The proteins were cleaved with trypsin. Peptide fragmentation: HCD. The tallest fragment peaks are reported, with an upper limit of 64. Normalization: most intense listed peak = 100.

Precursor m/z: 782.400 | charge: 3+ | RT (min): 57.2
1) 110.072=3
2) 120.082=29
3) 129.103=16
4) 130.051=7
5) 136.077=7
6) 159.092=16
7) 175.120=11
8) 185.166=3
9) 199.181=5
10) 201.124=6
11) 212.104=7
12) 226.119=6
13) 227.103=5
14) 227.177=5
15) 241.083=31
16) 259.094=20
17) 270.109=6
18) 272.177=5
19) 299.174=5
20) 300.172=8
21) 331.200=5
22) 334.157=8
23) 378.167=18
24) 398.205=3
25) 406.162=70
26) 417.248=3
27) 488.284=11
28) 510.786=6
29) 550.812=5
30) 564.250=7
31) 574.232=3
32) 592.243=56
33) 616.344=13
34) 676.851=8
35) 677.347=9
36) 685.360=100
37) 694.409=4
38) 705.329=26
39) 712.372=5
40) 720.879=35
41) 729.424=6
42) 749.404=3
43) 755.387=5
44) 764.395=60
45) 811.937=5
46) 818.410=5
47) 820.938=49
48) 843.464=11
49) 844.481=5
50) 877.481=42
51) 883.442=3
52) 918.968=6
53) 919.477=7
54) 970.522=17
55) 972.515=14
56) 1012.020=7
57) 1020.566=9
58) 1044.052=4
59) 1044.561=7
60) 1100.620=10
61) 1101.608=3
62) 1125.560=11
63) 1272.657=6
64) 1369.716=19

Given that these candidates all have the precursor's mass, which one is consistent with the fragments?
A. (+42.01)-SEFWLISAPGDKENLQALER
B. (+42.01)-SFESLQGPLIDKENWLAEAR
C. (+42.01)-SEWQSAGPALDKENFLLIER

A
Counting the matched b and y ions gives 24 for A, 4 for B and 6 for C.

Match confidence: 99%
Annotated peaks:
immonium F: 120.082
b1: 130.051
immonium W: 159.092
y1: 175.120
int LI-CO: 199.181
int IS: 201.124
int APG: 226.119
int LI: 227.177
b2-H2O: 241.083
b2: 259.094
int PGD: 270.109
int WL-CO: 272.177
int WL: 300.172
int FW: 334.157
a3: 378.167
int PGDK: 398.205
b3: 406.162
y3: 417.248
y4: 488.284
y9++: 550.812
a4: 564.250
b4-H2O: 574.232
b4: 592.243
y5: 616.344
y12-NH3++: 676.851
y12-NH3++ isotope: 677.347
y12++: 685.360
b5: 705.329
y13-NH3++: 712.372
y13++: 720.879
y6: 729.424
y14-H2O++: 755.387
y14++: 764.395
y15-H2O++: 811.937
b6: 818.410
y15++: 820.938
y7: 843.464
y16++: 877.481
y17++: 970.522
y8: 972.515
y18++: 1044.052
y18++ isotope: 1044.561
y9: 1100.620
y11: 1272.657
y12: 1369.716